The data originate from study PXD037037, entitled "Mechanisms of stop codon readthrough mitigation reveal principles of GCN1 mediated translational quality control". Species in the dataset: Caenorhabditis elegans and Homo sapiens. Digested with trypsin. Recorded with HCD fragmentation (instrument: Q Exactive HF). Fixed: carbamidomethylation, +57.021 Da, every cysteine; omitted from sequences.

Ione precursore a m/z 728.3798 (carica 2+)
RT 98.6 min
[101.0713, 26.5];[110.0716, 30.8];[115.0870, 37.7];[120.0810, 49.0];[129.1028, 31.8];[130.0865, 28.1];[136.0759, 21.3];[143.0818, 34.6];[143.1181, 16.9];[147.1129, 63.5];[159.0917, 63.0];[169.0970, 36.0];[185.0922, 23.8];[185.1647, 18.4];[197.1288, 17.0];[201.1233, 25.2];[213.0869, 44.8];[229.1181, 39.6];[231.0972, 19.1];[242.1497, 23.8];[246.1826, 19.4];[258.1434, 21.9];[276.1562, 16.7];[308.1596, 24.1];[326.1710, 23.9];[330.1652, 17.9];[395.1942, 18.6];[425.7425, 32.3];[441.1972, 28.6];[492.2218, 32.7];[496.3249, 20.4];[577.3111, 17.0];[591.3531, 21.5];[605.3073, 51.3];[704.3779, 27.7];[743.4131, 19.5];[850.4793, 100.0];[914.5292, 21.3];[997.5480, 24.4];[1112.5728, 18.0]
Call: ETLDFPGAEHIVK
Certainty: very strong
Mods: none
Calculated monoisotopic mass: 1454.7405 Da
Cleavages seen: 7 of 12
Species: Caenorhabditis elegans
Neutral mass: 1454.745 Da
Fragment matches:
  110.0716 H immonium
  120.0810 F immonium
  129.1028 y1-18
  130.0865 y1-17
  147.1129 y1
  201.1233 internal LD-28
  213.0869 b2-18
  229.1181 internal LD
  231.0972 b2
  246.1826 y2
  326.1710 b3-18
  330.1652 internal TLD
  425.7425 y8^2
  441.1972 b4-18
  492.2218 internal PGAEH
  496.3249 y4
  605.3073 internal PGAEHI
  850.4793 y8
  997.5480 y9
  1112.5728 y10